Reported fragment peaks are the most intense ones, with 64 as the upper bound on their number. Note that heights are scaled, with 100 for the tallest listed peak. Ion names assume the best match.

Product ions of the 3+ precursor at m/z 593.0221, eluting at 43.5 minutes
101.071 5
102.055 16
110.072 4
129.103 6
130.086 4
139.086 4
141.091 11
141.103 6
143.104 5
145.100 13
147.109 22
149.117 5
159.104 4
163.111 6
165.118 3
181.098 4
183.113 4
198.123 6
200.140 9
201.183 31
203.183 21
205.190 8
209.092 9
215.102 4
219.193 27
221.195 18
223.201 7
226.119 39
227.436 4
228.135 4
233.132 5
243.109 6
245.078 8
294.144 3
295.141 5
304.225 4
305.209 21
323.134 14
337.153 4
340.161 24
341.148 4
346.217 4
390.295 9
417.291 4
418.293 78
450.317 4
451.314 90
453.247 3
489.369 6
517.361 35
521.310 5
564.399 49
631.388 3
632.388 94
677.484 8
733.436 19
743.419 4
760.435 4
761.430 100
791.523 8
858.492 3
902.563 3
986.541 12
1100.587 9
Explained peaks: y1 +K[iTRAQ8plex] 451.31, y2 +I 564.40, y3 +L 677.48, y4 +N 791.52, b1 +[iTRAQ8plex]-L 418.29, b2 +V 517.36, b3 +D 632.39, b4 +E 761.43, b5 +P 858.49, b6 +Q 986.54, b7 +N 1100.59, y5-NH3 902.56, b4-H2O 743.42, a1 390.30, a2 489.37, a4 733.44, int(PQ-CO) 198.12, int(NL-CO) 200.14, int(VD) 215.10, int(PQ) 226.12, int(NL) 228.14, int(QN) 243.11, int(DE) 245.08, int(PQN) 340.16, imm. Q 101.07, imm. E 102.06, tag ion 305.21
Peptide: [iTRAQ8plex]-LVDEPQNLIK[iTRAQ8plex]
Confidence in the match: confident, 99%
Mods: an iTRAQ 8-plex tag on the N-terminus and an iTRAQ 8-plex tag on K10 | Chemical formula: C66[13C]14H137N19[15N]2O23 | Theoretical neutral mass: 1776.0607 Da | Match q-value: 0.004 | Neutral mass: 1776.044 Da | Termini: one end was not made by the enzyme | Order not fixed by the main ion series: none

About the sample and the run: The sample is from Capra hircus. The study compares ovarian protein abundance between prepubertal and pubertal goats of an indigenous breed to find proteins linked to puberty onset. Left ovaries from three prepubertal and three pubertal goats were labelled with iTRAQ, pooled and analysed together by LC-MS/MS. Conditions of this sample: strain: Anhui white goat; material: ovary; itraq mix: prepubertal and pubertal ovaries. Protease used: trypsin. The spectra were recorded on Q Exactive HF.